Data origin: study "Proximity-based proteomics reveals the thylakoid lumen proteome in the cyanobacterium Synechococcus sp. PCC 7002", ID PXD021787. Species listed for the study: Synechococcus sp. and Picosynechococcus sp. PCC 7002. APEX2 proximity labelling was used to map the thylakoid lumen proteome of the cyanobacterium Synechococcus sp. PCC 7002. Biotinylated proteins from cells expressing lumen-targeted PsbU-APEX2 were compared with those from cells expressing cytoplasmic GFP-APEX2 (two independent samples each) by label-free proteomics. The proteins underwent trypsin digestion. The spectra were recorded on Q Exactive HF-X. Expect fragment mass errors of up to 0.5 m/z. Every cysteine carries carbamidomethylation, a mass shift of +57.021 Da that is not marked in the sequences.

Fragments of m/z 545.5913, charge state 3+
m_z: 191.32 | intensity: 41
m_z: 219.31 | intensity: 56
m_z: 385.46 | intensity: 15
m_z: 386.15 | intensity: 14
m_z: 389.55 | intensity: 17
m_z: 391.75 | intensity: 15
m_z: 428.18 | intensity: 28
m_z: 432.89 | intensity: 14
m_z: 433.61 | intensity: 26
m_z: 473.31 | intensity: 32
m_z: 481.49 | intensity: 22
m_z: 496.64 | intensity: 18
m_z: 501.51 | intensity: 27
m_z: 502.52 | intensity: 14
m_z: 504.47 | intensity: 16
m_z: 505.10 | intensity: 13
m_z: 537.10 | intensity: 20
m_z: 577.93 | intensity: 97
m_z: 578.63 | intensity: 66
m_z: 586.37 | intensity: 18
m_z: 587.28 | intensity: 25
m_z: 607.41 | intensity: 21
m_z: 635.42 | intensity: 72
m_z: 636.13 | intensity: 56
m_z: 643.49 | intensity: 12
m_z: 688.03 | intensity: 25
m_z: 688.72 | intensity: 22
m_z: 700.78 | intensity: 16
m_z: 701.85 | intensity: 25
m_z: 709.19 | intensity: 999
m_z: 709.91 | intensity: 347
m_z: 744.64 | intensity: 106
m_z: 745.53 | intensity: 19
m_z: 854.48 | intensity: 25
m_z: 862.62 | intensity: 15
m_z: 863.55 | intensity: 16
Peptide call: FAFDYHPDGELAPR
ID confidence: fairly confident
Cleavages seen: 5 of 13
Protein: L-aspartate oxidase (nadB, A0ABT6EX36)
Order not fixed by the main ion series: Y5-H6, P7-R14
Peak annotations:
854.48,y_8
428.18,y_8^2
577.93,y_10^2
635.42,y_11^2
709.19,y_12^2
473.31,y_12^3
744.64,y_13^2
219.31,b_2
481.49,b_4
191.32,a_2